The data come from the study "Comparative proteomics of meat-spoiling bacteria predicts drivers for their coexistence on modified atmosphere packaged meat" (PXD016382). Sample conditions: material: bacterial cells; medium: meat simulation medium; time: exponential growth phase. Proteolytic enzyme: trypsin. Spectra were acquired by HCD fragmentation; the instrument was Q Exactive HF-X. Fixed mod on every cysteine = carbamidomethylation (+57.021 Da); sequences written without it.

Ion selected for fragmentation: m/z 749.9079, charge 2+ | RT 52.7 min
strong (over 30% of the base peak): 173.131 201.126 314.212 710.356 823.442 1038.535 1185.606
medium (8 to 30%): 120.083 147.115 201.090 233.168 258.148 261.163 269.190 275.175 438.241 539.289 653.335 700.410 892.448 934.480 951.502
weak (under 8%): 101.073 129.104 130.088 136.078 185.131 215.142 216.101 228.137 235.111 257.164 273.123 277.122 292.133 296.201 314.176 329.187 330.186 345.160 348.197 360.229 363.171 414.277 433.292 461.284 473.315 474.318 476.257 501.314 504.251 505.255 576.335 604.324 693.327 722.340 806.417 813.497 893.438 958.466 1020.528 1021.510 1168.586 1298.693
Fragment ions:
201.13	b2
173.13	a2
314.21	b3
1038.54	y9
710.36	y6
823.44	y7
1185.61	y10
120.08	imm. F
233.17	internal-LF-28
147.12	y1
934.48	y8-17
438.24	y3
261.16	internal-LF
275.18	y2
539.29	y4
258.15	y2-17
951.50	y8
653.34	y5
130.09	y1-17
129.10	y1-18
1298.69	y11
216.10	internal-SQ
1021.51	y9-17
101.07	imm. Q
257.16	y2-18
476.26	y8^2+
461.28	b4
348.20	internal-LFS
363.17	internal-FSQ
330.19	internal-LFS-18
235.11	internal-FS
296.20	b3-18
1168.59	y10-17
136.08	imm. Y
693.33	y6-17
345.16	internal-FSQ-18
1020.53	y9-18
273.12	internal-GNT
292.13	internal-YQ
329.19	internal-SQL
806.42	y7-17
Candidate sequences:
* SLLFSQLGNTYQK, very high
Formula: C68H107N17O21
Mass error: +12.3 ppm
Bonds covered: 11 of 12
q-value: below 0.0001
Protein: UDP-N-acetylmuramoyl-L-alanyl-D-glutamate--2,6-diaminopimelate ligase (murE, A0AAW8RCS5)
Location: 220-232
Organism: Carnobacterium divergens
Order not shown by the fragments: S1-L2